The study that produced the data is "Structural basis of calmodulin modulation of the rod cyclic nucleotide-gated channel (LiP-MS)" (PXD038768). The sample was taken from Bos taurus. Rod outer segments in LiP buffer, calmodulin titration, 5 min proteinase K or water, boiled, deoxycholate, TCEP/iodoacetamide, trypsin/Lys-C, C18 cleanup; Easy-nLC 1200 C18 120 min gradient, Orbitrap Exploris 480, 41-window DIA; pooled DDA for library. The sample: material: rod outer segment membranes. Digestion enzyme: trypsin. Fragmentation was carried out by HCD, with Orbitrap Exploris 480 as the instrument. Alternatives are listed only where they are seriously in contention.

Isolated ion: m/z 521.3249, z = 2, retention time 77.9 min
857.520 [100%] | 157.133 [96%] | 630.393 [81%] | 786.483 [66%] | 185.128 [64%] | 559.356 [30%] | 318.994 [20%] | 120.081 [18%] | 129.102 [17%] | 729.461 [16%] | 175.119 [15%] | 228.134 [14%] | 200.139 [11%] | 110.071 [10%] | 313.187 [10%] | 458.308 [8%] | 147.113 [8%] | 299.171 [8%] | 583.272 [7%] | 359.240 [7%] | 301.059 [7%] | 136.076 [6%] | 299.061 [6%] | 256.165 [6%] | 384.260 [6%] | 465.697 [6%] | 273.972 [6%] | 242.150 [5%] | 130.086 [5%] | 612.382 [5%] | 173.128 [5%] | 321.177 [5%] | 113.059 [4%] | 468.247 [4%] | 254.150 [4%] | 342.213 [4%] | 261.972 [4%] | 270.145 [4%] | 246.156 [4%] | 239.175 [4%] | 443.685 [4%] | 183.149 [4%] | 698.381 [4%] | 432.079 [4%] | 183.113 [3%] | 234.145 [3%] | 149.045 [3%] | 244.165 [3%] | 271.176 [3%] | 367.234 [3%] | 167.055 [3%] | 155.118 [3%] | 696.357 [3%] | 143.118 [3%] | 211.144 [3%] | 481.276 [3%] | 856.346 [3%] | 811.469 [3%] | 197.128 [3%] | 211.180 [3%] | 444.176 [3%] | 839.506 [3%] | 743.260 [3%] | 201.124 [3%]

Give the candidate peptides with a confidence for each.
ALAGVATVLAR
Match confidence: almost certain

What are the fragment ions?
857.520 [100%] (y9) | 157.133 [96%] (a2) | 630.393 [81%] (y6) | 786.483 [66%] (y8) | 185.128 [64%] (b2) | 559.356 [30%] (y5) | 318.994 [20%] (none) | 120.081 [18%] (none) | 129.102 [17%] (none) | 729.461 [16%] (y7) | 175.119 [15%] (y1) | 228.134 [14%] (int. AGV) | 200.139 [11%] (none) | 110.071 [10%] (none) | 313.187 [10%] (b4) | 458.308 [8%] (y4) | 147.113 [8%] (none) | 299.171 [8%] (int. AGVA) | 583.272 [7%] (none) | 359.240 [7%] (y3) | 301.059 [7%] (none) | 136.076 [6%] (none) | 299.061 [6%] (none) | 256.165 [6%] (b3) | 384.260 [6%] (none) | 465.697 [6%] (none) | 273.972 [6%] (none) | 242.150 [5%] (int. LAG) | 130.086 [5%] (none) | 612.382 [5%] (y6-H2O) | 173.128 [5%] (int. TV-CO) | 321.177 [5%] (none) | 113.059 [4%] (none) | 468.247 [4%] (none) | 254.150 [4%] (none) | 342.213 [4%] (y3-NH3) | 261.972 [4%] (none) | 270.145 [4%] (none) | 246.156 [4%] (y2) | 239.175 [4%] (none) | 443.685 [4%] (none) | 183.149 [4%] (none) | 698.381 [4%] (none) | 432.079 [4%] (none) | 183.113 [3%] (int. TV-H2O) | 234.145 [3%] (none) | 149.045 [3%] (none) | 244.165 [3%] (none) | 271.176 [3%] (y5-H2O++) | 367.234 [3%] (none) | 167.055 [3%] (none) | 155.118 [3%] (none) | 696.357 [3%] (none) | 143.118 [3%] (none) | 211.144 [3%] (none) | 481.276 [3%] (none) | 856.346 [3%] (none) | 811.469 [3%] (none) | 197.128 [3%] (none) | 211.180 [3%] (none) | 444.176 [3%] (none) | 839.506 [3%] (y9-H2O) | 743.260 [3%] (none) | 201.124 [3%] (int. TV)